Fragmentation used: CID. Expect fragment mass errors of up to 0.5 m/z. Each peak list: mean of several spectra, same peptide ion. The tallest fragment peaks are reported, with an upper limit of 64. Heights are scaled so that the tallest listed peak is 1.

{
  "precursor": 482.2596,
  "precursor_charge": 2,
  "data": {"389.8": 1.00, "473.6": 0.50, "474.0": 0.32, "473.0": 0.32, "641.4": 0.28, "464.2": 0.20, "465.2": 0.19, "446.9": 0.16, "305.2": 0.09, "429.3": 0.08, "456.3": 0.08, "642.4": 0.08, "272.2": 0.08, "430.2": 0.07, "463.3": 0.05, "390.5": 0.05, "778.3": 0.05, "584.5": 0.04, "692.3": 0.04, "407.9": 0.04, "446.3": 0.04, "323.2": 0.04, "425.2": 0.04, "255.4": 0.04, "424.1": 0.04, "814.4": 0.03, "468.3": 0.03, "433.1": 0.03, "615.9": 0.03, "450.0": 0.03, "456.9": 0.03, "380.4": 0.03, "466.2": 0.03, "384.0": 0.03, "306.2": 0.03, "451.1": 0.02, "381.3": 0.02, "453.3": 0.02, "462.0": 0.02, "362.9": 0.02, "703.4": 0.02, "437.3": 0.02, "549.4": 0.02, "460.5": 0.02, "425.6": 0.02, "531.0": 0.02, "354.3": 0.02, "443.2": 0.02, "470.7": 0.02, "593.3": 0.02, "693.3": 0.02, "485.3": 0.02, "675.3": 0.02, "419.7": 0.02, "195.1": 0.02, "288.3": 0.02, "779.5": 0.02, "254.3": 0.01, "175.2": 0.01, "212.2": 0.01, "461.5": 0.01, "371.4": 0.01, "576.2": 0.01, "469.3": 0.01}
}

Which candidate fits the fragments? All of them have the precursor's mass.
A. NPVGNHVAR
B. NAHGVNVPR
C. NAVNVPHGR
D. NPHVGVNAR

B, NAHGVNVPR. Matched b and y ions by option: 3 for A, 13 for B, 5 for C and 3 for D.

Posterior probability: 99%
Peak identities:
m/z 272.2: y2
m/z 305.2: b3-H2O
m/z 323.2: b3
m/z 389.8: y7 2+
m/z 468.3: y4-NH3
m/z 469.3: y4-NH3 M+1
m/z 473.6: precursor-H2O 2+
m/z 584.5: y5
m/z 641.4: y6
m/z 642.4: y6 M+1
m/z 692.3: b7
m/z 693.3: b7 M+1